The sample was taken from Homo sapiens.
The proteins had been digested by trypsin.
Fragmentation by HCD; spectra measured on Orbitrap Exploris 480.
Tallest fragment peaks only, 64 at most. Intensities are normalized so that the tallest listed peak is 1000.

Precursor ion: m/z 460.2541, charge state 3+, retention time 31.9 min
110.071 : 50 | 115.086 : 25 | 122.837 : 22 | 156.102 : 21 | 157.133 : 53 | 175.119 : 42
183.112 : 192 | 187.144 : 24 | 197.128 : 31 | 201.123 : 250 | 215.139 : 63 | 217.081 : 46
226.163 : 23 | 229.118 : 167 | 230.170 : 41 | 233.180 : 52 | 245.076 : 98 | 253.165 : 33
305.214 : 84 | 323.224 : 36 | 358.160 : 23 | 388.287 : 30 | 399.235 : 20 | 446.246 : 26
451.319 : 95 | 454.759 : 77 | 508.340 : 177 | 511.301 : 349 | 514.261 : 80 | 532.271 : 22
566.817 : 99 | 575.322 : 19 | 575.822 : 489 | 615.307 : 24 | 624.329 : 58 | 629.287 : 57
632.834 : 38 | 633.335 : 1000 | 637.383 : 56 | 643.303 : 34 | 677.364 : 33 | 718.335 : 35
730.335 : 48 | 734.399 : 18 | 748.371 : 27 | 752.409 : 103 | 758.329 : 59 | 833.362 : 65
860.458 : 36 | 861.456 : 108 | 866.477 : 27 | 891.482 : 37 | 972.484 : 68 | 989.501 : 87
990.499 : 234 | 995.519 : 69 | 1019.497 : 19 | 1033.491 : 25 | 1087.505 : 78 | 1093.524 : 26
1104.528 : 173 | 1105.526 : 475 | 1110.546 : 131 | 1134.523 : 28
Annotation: 451.319 y1 +K[+304.2071]; 226.163 y1++; 508.340 y2 +G; 637.383 y3 +E; 752.409 y4 +D; 454.759 y5++ +R; 511.301 y6++ +L; 575.822 y7++ +E; 633.335 y8++ +D; 229.118 b2 +LD; 358.160 b3 +E; 734.399 y4-H2O; 891.482 y5-NH3; 446.246 y5-NH3++; 566.817 y7-H2O++; 624.329 y8-H2O++; 201.123 a2; 217.081 int. DE-CO; 245.076 int. DE; 399.235 int. ELR; 514.261 int. DELR; 305.214 cleaved tag
Peptide candidates: {"LDELRDEGK[+304.2071]": 0.99}
Theoretical neutral mass: 1377.7424 Da; Matched intensity: 55%; Bond coverage: 8 of 8; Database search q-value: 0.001; Source protein: Albumin (ALB, P02768); Location: 206-214; Taxon: Homo sapiens; Neutral mass: 1377.740 Da; Order not shown by the fragments: none